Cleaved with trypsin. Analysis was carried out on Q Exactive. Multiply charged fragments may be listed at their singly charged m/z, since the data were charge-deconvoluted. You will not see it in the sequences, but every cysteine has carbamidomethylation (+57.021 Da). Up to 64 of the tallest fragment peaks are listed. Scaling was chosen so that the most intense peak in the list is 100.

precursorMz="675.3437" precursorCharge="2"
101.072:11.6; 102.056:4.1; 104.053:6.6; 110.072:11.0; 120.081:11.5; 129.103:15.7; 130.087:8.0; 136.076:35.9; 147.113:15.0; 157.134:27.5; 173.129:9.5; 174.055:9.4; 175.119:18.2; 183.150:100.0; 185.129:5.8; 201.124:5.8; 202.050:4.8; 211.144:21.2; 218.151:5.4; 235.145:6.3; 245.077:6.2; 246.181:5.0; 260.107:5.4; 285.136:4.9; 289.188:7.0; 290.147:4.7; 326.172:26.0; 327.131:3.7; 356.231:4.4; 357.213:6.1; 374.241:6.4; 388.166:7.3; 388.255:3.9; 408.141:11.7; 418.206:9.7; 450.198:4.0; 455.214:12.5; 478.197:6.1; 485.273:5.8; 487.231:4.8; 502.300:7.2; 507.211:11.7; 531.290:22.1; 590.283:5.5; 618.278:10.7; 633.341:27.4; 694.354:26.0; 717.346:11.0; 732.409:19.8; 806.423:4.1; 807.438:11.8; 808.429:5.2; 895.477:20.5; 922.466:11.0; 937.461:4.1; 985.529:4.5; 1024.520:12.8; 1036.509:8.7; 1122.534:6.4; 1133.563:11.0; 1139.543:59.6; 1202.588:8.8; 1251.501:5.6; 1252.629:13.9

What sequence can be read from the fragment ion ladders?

Precursor record: m/z 675.3437 | charge 2+ | neutral mass 1348.673 Da.

y series, reading in from the C-terminus, initial value water plus a proton (19.018):
y1 147.113: +128.095 = K
y2 246.181: +99.068 = V
y3 374.241: +128.060 = Q
y4 502.300: +128.059 = Q
y5 633.341: +131.041 = M
y6 732.409: +99.068 = V
y7 895.477: +163.068 = Y
y8 1024.520: +129.043 = E
y9 1139.543: +115.023 = D
y10 1252.629: +113.086 = L/I
MH+ - last y ion: 97.05 = P

The b ladder begins at 1.007 (a proton) and is read from the N-terminus:
b2 211.144: +210.137 = a gap that may be L/I + P (this step gives no order)
b3 326.172: +115.028 = D
b4 455.214: +129.042 = E
b5 618.278: +163.064 = Y
b6 717.346: +99.068 = V

It matches PIDEYVMQQVK, which is 1348.670 Da by calculation. These steps cannot tell L from I.

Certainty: confident
Peak annotations: 147.113 y1, 246.181 y2, 374.241 y3, 502.300 y4, 633.341 y5, 732.409 y6, 895.477 y7, 1024.520 y8, 1139.543 y9, 1252.629 y10, 211.144 b2, 326.172 b3, 455.214 b4, 618.278 b5, 717.346 b6, 129.103 y1-H2O, 130.087 y1-NH3, 356.231 y3-H2O, 357.213 y3-NH3, 485.273 y4-NH3, 183.150 a2, 590.283 a5, 245.077 DE internal, 260.107 MQ internal, 388.166 MQQ internal, 408.141 DEY internal, 487.231 VMQQ internal, 507.211 DEYV internal, 101.072 imm Q, 102.056 imm E, 104.053 imm M, 136.076 imm Y